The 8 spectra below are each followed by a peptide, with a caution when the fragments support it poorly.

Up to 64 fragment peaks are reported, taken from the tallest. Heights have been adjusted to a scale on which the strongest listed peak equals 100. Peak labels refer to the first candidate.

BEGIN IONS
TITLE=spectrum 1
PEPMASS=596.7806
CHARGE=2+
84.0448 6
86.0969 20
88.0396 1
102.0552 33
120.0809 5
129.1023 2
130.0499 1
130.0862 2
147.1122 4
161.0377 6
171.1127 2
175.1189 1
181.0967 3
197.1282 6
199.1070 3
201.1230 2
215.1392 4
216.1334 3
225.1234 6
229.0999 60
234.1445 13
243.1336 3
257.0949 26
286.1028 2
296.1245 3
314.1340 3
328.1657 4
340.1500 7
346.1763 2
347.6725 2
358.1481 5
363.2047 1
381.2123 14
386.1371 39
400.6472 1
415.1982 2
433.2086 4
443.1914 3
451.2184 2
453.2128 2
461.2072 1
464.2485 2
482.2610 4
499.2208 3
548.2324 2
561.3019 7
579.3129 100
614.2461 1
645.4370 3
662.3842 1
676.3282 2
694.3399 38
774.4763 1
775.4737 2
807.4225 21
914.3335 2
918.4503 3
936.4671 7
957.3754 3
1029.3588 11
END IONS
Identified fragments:
m/z 147.1122: y1
m/z 234.1445: y2
m/z 381.2123: y3
m/z 482.2610: y4
m/z 579.3129: y5
m/z 694.3399: y6
m/z 347.6725: y6²⁺
m/z 807.4225: y7
m/z 936.4671: y8
m/z 257.0949: b2
m/z 386.1371: b3
m/z 499.2208: b4
m/z 614.2461: b5
m/z 129.1023: y1-H2O
m/z 130.0862: y1-NH3
m/z 216.1334: y2-H2O
m/z 363.2047: y3-H2O
m/z 464.2485: y4-H2O
m/z 561.3019: y5-H2O
m/z 676.3282: y6-H2O
m/z 918.4503: y8-H2O
m/z 229.0999: a2
m/z 171.1127: PT-CO internal
m/z 181.0967: PT-H2O internal
m/z 199.1070: PT internal
m/z 215.1392: IE-CO internal
m/z 225.1234: IE-H2O internal
m/z 243.1336: IE internal
m/z 296.1245: DPT-H2O internal
m/z 314.1340: DPT internal
m/z 328.1657: PTF-H2O internal
m/z 346.1763: PTF internal
m/z 433.2086: PTFS internal
m/z 84.0448: imm E-H2O
m/z 86.0969: imm L/I
m/z 88.0396: imm D
m/z 102.0552: imm E
m/z 120.0809: imm F
Shortlist:
1) C(+39.99)IELDPTFSK (75%)
2) something else (25%)

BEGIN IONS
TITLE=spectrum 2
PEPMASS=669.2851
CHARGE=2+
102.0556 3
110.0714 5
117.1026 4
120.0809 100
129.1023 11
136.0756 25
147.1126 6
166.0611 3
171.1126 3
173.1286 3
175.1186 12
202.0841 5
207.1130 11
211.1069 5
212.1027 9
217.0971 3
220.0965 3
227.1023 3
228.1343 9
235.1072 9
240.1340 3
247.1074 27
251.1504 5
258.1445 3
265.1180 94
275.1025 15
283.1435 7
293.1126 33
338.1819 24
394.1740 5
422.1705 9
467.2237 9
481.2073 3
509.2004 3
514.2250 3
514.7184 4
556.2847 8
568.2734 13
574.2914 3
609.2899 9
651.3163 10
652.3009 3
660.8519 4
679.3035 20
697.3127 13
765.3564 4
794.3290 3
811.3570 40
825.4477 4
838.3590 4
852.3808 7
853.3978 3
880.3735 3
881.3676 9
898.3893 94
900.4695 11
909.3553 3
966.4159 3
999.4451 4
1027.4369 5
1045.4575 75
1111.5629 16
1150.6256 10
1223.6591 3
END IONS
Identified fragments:
m/z 175.1186: y1
m/z 338.1819: y2
m/z 467.2237: y3
m/z 568.2734: y4
m/z 697.3127: y5
m/z 811.3570: y6
m/z 898.3893: y7
m/z 1045.4575: y8
m/z 293.1126: b2
m/z 679.3035: y5-H2O
m/z 794.3290: y6-NH3
m/z 880.3735: y7-H2O
m/z 881.3676: y7-NH3
m/z 1027.4369: y8-H2O
m/z 514.2250: y8-H2O²⁺
m/z 514.7184: y8-NH3²⁺
m/z 275.1025: b2-H2O
m/z 422.1705: b3-H2O
m/z 509.2004: b4-H2O
m/z 102.0556: a1
m/z 265.1180: a2
m/z 202.0841: SN internal
m/z 207.1130: FS-CO internal
m/z 217.0971: FS-H2O internal
m/z 235.1072: FS internal
m/z 120.0809: imm F
m/z 136.0756: imm Y
Shortlist:
1) EYFSNT(+27.99)TEYR (90%)
Mods: formylation on T6 | Share of listed intensity explained: 74%

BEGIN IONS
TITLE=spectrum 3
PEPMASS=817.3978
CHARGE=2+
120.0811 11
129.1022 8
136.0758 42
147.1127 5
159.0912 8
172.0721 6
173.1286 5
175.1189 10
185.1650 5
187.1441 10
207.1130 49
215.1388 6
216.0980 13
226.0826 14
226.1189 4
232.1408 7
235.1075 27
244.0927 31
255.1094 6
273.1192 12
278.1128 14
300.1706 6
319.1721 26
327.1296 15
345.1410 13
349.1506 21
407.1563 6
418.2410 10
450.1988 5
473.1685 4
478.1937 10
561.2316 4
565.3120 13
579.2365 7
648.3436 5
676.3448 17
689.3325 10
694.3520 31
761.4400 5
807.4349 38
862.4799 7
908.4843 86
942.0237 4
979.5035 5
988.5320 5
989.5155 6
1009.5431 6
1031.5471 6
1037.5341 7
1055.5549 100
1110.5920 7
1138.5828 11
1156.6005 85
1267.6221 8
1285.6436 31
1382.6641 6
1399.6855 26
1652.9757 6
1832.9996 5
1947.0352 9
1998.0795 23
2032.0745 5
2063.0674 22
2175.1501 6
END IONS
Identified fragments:
m/z 175.1189: y1
m/z 232.1408: y2
m/z 319.1721: y3
m/z 418.2410: y4
m/z 565.3120: y5
m/z 694.3520: y6
m/z 807.4349: y7
m/z 908.4843: y8
m/z 1055.5549: y9
m/z 1156.6005: y10
m/z 1285.6436: y11
m/z 1399.6855: y12
m/z 235.1075: b2
m/z 349.1506: b3
m/z 478.1937: b4
m/z 579.2365: b5
m/z 676.3448: y6-H2O
m/z 1037.5341: y9-H2O
m/z 1138.5828: y10-H2O
m/z 1267.6221: y11-H2O
m/z 1382.6641: y12-NH3
m/z 561.2316: b5-H2O
m/z 207.1130: a2
m/z 450.1988: a4
m/z 187.1441: TL-CO internal
m/z 215.1388: TL internal
m/z 216.0980: NE-CO internal
m/z 226.0826: NE-H2O internal
m/z 244.0927: NE internal
m/z 278.1128: YN internal
m/z 327.1296: NET-H2O internal
m/z 345.1410: NET internal
m/z 407.1563: YNE internal
m/z 120.0811: imm F
m/z 136.0758: imm Y
Shortlist:
1) AYNETFTLT(+27.99)FVSGR (90%)
Mods: formylation on T9 | Share of listed intensity explained: 79%

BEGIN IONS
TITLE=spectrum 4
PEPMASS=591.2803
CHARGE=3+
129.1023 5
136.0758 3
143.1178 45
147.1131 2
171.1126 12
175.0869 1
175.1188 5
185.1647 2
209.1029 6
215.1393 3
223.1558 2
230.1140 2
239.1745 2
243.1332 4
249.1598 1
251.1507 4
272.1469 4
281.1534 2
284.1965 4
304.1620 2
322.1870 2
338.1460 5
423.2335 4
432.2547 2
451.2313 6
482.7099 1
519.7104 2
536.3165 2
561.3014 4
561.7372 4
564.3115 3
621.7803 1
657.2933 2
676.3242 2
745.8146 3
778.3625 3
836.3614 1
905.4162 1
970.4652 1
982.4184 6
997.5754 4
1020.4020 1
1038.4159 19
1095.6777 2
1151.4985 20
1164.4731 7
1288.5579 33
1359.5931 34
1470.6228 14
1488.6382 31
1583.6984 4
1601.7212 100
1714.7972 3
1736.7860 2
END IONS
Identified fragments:
m/z 175.1188: y1
m/z 304.1620: y2
m/z 432.2547: y3
m/z 561.3014: y4
m/z 281.1534: y4²⁺
m/z 676.3242: y5
m/z 836.3614: y6
m/z 1038.4159: y8
m/z 519.7104: y8²⁺
m/z 1151.4985: y9
m/z 1288.5579: y10
m/z 1359.5931: y11
m/z 1488.6382: y12
m/z 1601.7212: y13
m/z 1714.7972: y14
m/z 171.1126: b2
m/z 284.1965: b3
m/z 272.1469: y4-H2O²⁺
m/z 1020.4020: y8-H2O
m/z 1470.6228: y12-H2O
m/z 1583.6984: y13-H2O
m/z 143.1178: a2
m/z 209.1029: AH internal
m/z 215.1393: LE-CO internal
m/z 223.1558: HL-CO internal
m/z 243.1332: LE internal
m/z 251.1507: HL internal
m/z 322.1870: AHL internal
m/z 338.1460: EAH internal
m/z 451.2313: LEAH internal
Shortlist:
1) GILEAHLS(+27.99)SC(+57.02)DEKER (45%)
2) GILEAHLSS(+27.99)C(+57.02)DEKER (45%)
Same sequence; the site is what is uncertain.

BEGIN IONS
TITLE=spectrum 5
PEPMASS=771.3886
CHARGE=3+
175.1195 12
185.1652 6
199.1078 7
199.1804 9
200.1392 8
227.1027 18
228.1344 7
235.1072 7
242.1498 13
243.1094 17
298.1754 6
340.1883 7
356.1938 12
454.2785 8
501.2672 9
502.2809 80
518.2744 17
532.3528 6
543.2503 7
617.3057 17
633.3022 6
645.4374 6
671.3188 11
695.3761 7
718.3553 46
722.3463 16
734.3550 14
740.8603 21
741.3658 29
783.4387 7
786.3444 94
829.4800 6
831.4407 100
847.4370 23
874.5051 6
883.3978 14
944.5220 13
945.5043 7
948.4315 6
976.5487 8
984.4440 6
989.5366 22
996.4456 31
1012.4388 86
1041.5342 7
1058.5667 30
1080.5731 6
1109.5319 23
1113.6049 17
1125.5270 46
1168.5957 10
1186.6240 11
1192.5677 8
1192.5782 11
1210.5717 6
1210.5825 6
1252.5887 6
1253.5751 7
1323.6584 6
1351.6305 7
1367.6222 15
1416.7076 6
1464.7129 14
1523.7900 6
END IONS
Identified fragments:
m/z 175.1195: y1
m/z 502.2809: y4
m/z 617.3057: y5
m/z 718.3553: y6
m/z 831.4407: y7
m/z 944.5220: y8
m/z 1058.5667: y9
m/z 1186.6240: y10
m/z 356.1938: b3
m/z 1041.5342: y9-NH3
m/z 340.1883: PEI internal
m/z 695.3761: PEIQNI internal
Shortlist:
1) (+27.99)-QAKGMQDPEIQNILTDPVMR (35%)
2) something else (65%)

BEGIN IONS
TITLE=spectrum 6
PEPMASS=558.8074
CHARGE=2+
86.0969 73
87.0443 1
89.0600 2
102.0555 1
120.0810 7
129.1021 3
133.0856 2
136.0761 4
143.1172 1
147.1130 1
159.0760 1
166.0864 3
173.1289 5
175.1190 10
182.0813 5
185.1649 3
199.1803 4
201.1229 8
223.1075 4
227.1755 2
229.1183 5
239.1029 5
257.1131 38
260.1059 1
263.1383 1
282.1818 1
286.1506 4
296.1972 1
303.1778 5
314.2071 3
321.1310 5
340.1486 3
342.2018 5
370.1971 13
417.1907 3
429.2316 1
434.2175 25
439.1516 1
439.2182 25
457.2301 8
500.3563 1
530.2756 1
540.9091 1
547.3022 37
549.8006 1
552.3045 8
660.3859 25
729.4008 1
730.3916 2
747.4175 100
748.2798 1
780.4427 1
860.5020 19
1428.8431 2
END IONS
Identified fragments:
m/z 175.1190: y1
m/z 303.1778: y2
m/z 434.2175: y3
m/z 547.3022: y4
m/z 660.3859: y5
m/z 747.4175: y6
m/z 860.5020: y7
m/z 257.1131: b2
m/z 370.1971: b3
m/z 457.2301: b4
m/z 286.1506: y2-NH3
m/z 417.1907: y3-NH3
m/z 530.2756: y4-NH3
m/z 729.4008: y6-H2O
m/z 730.3916: y6-NH3
m/z 239.1029: b2-H2O
m/z 439.2182: b4-H2O
m/z 552.3045: b5-H2O
m/z 229.1183: a2
m/z 342.2018: a3
m/z 429.2316: a4
m/z 549.8006: precursor-H2O²⁺
m/z 173.1289: IS-CO internal
m/z 199.1803: IL-CO internal
m/z 201.1229: IS internal
m/z 227.1755: IL internal
m/z 260.1059: MQ internal
m/z 296.1972: ISI-H2O internal
m/z 314.2071: ISI internal
m/z 86.0969: imm L/I
m/z 102.0555: imm E
Shortlist:
1) (+27.99)-EVISILMQR (90%)
Mods: formylation on the N-terminus | Share of listed intensity explained: 89%

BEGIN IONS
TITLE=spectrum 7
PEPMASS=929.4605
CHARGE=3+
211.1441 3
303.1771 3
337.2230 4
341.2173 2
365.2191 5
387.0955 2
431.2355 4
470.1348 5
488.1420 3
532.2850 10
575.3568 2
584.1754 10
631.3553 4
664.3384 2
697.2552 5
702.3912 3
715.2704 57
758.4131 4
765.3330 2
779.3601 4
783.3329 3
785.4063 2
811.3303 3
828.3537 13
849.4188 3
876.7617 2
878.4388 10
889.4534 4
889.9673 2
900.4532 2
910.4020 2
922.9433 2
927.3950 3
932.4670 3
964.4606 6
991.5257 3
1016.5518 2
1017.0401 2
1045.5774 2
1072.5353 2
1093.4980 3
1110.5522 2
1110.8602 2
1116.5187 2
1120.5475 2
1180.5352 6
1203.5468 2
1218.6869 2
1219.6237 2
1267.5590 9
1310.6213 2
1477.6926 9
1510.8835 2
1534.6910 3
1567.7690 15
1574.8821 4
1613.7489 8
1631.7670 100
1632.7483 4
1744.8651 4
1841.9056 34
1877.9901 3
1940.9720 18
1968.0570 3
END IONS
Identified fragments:
m/z 303.1771: y3
m/z 431.2355: y5
m/z 532.2850: y6
m/z 631.3553: y7
m/z 702.3912: y8
m/z 849.4188: y9
m/z 964.4606: y10
m/z 1093.4980: y11
m/z 1180.5352: y12
m/z 1267.5590: y13
m/z 1477.6926: y15
m/z 1631.7670: y17
m/z 1744.8651: y18
m/z 1841.9056: y19
m/z 1940.9720: y20
m/z 900.4532: y10-CH4SO
m/z 1567.7690: y17-CH4SO
m/z 1613.7489: y17-H2O
m/z 387.0955: b4-NH3
m/z 488.1420: b5-NH3
m/z 715.2704: b7-NH3
m/z 828.3537: b8-NH3
m/z 211.1441: PL internal
m/z 341.2173: NLL internal
m/z 365.2191: PLPG internal
m/z 575.3568: PLPGPI internal
Shortlist:
1) C(+57.02)AN(+0.98)GTNLLVPLPGPISSEDM(+15.99)AVTGAGAR with an M+1 precursor (90%)
Mods: carbamidomethylation on C1, deamidation on N3 and oxidation on M20 | Share of listed intensity explained: 74%

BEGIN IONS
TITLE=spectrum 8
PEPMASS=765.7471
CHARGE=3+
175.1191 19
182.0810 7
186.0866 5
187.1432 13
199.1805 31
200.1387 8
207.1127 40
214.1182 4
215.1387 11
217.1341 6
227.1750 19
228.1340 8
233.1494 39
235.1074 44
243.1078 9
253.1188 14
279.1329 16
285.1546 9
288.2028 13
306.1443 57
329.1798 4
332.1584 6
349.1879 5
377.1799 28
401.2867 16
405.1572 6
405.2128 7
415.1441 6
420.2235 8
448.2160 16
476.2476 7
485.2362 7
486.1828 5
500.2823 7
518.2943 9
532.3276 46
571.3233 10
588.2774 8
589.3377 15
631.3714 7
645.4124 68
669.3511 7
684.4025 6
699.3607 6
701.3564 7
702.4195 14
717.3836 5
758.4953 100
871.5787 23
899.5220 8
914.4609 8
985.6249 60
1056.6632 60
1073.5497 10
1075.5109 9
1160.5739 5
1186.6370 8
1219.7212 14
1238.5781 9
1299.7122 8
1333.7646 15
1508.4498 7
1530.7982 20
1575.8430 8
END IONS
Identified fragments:
m/z 175.1191: y1
m/z 288.2028: y2
m/z 401.2867: y3
m/z 532.3276: y4
m/z 645.4124: y5
m/z 758.4953: y6
m/z 871.5787: y7
m/z 985.6249: y8
m/z 1056.6632: y9
m/z 1219.7212: y10
m/z 1333.7646: y11
m/z 235.1074: b2
m/z 306.1443: b3
m/z 377.1799: b4
m/z 448.2160: b5
m/z 1075.5109: b11
m/z 1238.5781: b12
m/z 588.2774: b7-H2O
m/z 701.3564: b8-H2O
m/z 207.1127: a2
m/z 349.1879: a4
m/z 420.2235: a5
m/z 186.0866: AN internal
m/z 187.1432: TL-CO internal
m/z 199.1805: IL-CO internal
m/z 200.1387: LN-CO internal
m/z 214.1182: AAA internal
m/z 215.1387: TL internal
m/z 227.1750: IL internal
m/z 228.1340: LN internal
m/z 243.1078: NQ internal
m/z 329.1798: TLN internal
Shortlist:
1) AYAAAGTLNQNYANILLMLLR with an M+1 precursor (98%)
Mods: none | Share of listed intensity explained: 72%

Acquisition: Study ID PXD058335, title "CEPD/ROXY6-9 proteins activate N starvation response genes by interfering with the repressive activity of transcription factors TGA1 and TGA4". The sample was taken from Arabidopsis thaliana. The peptides result from digestion with trypsin. Acquisition was done on Q Exactive HF. Peaks come from MaxQuant's processed lists, in which most multiply charged fragments are given as 1+.